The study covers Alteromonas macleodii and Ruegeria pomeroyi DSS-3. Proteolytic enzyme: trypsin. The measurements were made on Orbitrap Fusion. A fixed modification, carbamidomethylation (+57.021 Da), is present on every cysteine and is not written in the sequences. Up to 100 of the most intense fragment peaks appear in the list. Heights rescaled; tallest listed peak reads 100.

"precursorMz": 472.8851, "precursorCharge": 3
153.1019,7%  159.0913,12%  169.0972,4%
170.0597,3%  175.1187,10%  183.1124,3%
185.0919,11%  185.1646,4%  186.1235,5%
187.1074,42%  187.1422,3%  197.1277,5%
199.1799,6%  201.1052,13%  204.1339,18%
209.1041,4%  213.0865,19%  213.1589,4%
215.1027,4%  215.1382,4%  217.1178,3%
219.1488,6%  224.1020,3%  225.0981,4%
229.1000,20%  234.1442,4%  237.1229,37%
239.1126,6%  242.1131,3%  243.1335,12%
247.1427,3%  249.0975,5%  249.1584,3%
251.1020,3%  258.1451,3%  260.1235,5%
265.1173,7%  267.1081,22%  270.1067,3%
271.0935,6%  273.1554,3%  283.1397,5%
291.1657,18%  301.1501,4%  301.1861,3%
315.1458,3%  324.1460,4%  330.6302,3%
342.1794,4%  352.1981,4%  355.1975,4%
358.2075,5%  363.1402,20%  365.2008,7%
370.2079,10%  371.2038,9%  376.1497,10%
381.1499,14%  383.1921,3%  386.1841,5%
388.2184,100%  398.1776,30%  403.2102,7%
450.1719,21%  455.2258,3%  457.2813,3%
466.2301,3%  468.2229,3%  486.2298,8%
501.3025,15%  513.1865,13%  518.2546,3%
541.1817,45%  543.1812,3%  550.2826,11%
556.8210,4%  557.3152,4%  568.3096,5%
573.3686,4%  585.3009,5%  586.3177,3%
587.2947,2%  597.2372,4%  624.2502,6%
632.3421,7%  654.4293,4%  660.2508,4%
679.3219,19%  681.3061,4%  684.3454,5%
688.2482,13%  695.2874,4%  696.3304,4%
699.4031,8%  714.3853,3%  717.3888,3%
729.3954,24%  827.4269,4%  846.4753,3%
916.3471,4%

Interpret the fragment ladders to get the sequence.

The precursor has m/z 472.8851 and charge 3+, which gives a neutral mass of 1415.633 Da.

In the y series, reading runs from the C-terminus and begins at water plus a proton (19.018):
y2 204.1339: +185.1161 = a gap consistent with G + K
y3 291.1657: +87.0318 = S
y4 388.2184: +97.0527 = P
y5 501.3025: +113.0841 = L/I
y6 632.3421: +131.0396 = M
y7 729.3954: +97.0533 = P
What is left from the last y ion to MH+: 687.25 = a gap, not read here

The b series is read from the N-terminus and starts from a proton (1.007):
b2 267.1081: +266.1008 = a gap consistent with E + H
b3 381.1499: +114.0418 = N
b4 541.1817: +160.0318 = C(+57.02)
b5 688.2482: +147.0665 = F
b7 916.3471: +228.0989 = a gap consistent with D + L/I, or E + V, or M + P, or N + N

Result: [266.1008 Da]NCFPMLPS[185.1161 Da], incomplete where a mass is shown. Each L may be isoleucine.

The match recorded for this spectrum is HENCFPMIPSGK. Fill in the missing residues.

HE accounts for the 266.1008 gap (calc. 266.102).
GK accounts for the 185.1161 gap (calc. 185.116).
The peptide's calculated mass is 1415.633 Da.

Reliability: 99%
Fragment matches: 204.13 (y2), 291.17 (y3), 388.22 (y4), 501.30 (y5), 632.34 (y6), 729.40 (y7), 365.20 (y7 2+), 267.11 (b2), 381.15 (b3), 541.18 (b4), 271.09 (b4 2+), 688.25 (b5), 916.35 (b7), 186.12 (y2-H2O), 187.11 (y2-NH3), 273.16 (y3-H2O), 370.21 (y4-H2O), 249.10 (b2-H2O), 363.14 (b3-H2O), 239.11 (a2), 513.19 (a4), 660.25 (a5), 185.09 (int(PS)), 201.11 (int(PM-CO)), 224.10 (int(PSG-H2O)), 229.10 (int(PM)), 242.11 (int(PSG)), 355.20 (int(IPSG))
Probably mixed in: DVPDYLEVDHSK/3 at m/z 472.89, with 215.10 (b2), 234.14 (y2), 371.20 (y3), 486.23 (y4), 585.30 (y5), 827.43 (y7)